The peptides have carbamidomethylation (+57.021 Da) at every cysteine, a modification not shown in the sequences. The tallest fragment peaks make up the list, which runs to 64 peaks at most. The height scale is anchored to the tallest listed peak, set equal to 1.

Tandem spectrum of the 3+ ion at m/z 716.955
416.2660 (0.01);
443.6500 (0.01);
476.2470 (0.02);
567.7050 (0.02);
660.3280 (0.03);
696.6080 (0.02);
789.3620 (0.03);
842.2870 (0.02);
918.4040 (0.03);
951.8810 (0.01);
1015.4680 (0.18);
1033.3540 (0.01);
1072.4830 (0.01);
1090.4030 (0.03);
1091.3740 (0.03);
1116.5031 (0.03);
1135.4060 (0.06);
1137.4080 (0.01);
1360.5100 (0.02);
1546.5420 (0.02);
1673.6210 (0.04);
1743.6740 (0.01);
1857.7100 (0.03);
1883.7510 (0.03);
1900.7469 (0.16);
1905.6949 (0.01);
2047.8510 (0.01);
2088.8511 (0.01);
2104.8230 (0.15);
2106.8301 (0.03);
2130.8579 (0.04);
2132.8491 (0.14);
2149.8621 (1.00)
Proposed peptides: {"TFNIQNDFTPEEEDQIR plus an iron(III) ion in place of three protons (+52.911 Da), site not determined": "fairly high"}
Protein: E3 ubiquitin ligase complex SCF subunit (PDIGIT_LOCUS6329, A0A9W4XQ39)
Location: 140-156
Species: Periconia digitata
Observed mass: 2147.843 Da
Fragment ions: 416.2660: y3, 476.2470: b4, 660.3280: y5, 789.3620: y6, 918.4040: y7, 1015.4680: y8, 1033.3540: b8, 1116.5031: y9, 1360.5100: b11, 1673.6210: y13, 1883.7510: y15-NH3, 1900.7469: y15, 2047.8510: y16

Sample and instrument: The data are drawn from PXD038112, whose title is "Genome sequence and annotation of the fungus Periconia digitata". Sample species: Periconia digitata. Sample conditions: strain: Y3 (CNCM I-4278); material: mycelium. The proteins were cleaved with trypsin. What were the spectra measured on? timsTOF Pro.